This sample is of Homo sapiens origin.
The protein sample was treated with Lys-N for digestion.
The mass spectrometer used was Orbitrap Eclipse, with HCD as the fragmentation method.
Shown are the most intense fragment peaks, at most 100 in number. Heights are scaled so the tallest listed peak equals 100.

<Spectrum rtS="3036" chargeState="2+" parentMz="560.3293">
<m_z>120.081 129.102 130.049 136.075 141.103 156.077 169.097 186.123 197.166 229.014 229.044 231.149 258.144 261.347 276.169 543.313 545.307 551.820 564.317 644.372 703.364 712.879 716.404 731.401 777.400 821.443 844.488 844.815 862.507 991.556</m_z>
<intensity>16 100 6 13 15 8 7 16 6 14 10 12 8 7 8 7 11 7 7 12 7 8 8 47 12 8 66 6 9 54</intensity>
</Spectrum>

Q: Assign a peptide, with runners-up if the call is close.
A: KFLSVLERQ
P(correct): 99%

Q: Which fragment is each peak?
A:
| m/z | ion |
|---|---|
| 120.081 | immonium F |
| 130.049 | y1-NH3+ |
| 276.169 | b2+ |
| 545.307 | y4+ |
| 551.820 | p-NH3++ |
| 644.372 | y5+ |
| 731.401 | y6+ |
| 844.488 | y7+ |
| 991.556 | y8+ |